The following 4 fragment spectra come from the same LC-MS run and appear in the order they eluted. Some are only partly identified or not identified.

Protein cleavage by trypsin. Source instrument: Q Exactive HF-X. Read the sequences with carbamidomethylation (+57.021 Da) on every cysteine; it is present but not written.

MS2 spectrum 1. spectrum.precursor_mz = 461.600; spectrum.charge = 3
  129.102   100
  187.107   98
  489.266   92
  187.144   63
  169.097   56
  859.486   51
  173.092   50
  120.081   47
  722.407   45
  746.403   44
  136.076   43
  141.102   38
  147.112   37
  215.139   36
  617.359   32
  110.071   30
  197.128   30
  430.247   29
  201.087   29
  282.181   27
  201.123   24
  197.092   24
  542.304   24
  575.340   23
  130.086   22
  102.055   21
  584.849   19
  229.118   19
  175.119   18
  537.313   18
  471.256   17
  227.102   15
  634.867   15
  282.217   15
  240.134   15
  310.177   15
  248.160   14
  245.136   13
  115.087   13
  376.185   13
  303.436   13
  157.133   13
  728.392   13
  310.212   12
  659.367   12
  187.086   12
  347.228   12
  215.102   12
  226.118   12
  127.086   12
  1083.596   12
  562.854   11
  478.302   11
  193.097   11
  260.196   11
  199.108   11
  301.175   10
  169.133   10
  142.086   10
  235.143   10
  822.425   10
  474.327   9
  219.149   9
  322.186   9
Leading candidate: D(-h2o)VLTIIEKPTGSK - moderate, 70% / DVLT(-h2o)IIEKPTGSK - very weak, 5% / something unlisted - very weak, 25%
The fragments leave the site open.
Fragment matches (best match): 102.06 (imm. E) | 129.10 (y1-H2O) | 130.09 (y1-NH3) | 147.11 (y1) | 169.10 (a2) | 197.09 (b2) | 245.14 (y5²⁺) | 282.18 (a3) | 310.18 (b3) | 430.25 (y8²⁺) | 471.26 (y5-H2O) | 489.27 (y5) | 537.31 (y10²⁺) | 584.85 (y11-H2O²⁺) | 617.36 (y6) | 728.39 (y7-H2O) | 746.40 (y7) | 859.49 (y8)

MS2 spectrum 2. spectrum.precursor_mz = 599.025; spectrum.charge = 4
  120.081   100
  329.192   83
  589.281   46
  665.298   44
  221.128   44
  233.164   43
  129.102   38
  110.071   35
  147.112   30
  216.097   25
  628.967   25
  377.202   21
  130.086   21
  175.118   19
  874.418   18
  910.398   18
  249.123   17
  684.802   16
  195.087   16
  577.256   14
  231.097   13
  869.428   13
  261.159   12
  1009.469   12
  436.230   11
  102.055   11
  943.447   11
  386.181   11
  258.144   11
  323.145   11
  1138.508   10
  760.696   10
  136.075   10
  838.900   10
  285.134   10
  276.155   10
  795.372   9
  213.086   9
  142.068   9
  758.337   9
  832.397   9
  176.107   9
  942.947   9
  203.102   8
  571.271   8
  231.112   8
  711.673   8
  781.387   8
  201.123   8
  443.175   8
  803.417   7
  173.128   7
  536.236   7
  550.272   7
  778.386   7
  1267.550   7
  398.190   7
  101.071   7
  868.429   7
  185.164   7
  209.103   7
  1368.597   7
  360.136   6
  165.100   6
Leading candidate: no reliable match

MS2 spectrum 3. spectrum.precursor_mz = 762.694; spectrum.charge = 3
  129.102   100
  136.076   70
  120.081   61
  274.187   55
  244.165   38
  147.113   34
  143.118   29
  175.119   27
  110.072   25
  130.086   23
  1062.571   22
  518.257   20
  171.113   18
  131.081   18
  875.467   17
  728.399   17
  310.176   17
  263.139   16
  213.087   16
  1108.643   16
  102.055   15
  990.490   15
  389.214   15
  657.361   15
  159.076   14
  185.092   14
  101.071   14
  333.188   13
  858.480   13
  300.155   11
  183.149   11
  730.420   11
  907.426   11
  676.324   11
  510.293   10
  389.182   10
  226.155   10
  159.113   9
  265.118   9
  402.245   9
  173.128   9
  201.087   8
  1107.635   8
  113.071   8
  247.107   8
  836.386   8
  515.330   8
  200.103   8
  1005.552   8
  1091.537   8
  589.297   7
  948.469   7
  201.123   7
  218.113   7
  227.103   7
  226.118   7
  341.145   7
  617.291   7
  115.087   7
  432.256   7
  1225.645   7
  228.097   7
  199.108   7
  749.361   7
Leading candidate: GTSVD(-h2o)GHSLASSNTDFAFSLYK - weak, 40% / GTSVDGHS(-h2o)LASSNTDFAFSLYK - very weak, 20% / GTS(-h2o)VDGHSLASSNTDFAFSLYK - very weak, 15% / something unlisted - very weak, 25%
The fragments leave the site open.
Fragment matches (best match): 110.07 (imm. H) | 120.08 (imm. F) | 129.10 (y1-H2O) | 130.09 (y1-NH3) | 131.08 (a2) | 136.08 (imm. Y) | 147.11 (y1) | 159.08 (b2) | 218.11 (a3) | 228.10 (b3-H2O) | 310.18 (y2) | 341.15 (internal-SVD(-h2o)G) | 510.29 (y4) | 657.36 (y5) | 728.40 (y6) | 836.39 (b9) | 875.47 (y7) | 907.43 (b10) | 990.49 (y8) | 1091.54 (y9)

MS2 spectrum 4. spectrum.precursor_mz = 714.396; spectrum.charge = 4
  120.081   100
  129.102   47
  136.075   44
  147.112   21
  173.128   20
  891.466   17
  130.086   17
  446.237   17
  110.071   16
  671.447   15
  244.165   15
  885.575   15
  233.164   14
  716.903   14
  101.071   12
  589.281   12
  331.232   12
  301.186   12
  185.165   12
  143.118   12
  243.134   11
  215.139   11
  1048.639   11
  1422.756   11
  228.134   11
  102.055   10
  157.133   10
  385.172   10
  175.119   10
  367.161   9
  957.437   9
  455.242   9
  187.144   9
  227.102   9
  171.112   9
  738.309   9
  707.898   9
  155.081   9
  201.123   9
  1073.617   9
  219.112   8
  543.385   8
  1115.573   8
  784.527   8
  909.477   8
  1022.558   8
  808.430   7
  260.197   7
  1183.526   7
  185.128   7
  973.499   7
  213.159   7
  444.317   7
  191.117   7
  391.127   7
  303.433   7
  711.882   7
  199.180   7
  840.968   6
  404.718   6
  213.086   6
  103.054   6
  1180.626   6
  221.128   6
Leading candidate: PRPGVTEATITGLEPGTEYTIQVIALK - very strong, 99%
Monoisotopic mass: 2853.5488 Da
Fragment matches: 101.07 (imm. Q) | 102.06 (imm. E) | 129.10 (y1-H2O) | 130.09 (y1-NH3) | 136.08 (imm. Y) | 147.11 (y1) | 260.20 (y2) | 331.23 (y3) | 385.17 (internal-EPGT) | 404.72 (b8²⁺) | 444.32 (y4) | 446.24 (b9-H2O²⁺) | 455.24 (b9²⁺) | 543.39 (y5) | 671.45 (y6) | 707.90 (y13-H2O²⁺) | 711.88 (b14²⁺) | 716.90 (y13²⁺) | 784.53 (y7) | 808.43 (b8) | 885.58 (y8) | 891.47 (b9-H2O) | 909.48 (b9) | 1022.56 (b10) | 1048.64 (y9) | 1180.63 (b12) | 1422.76 (b14)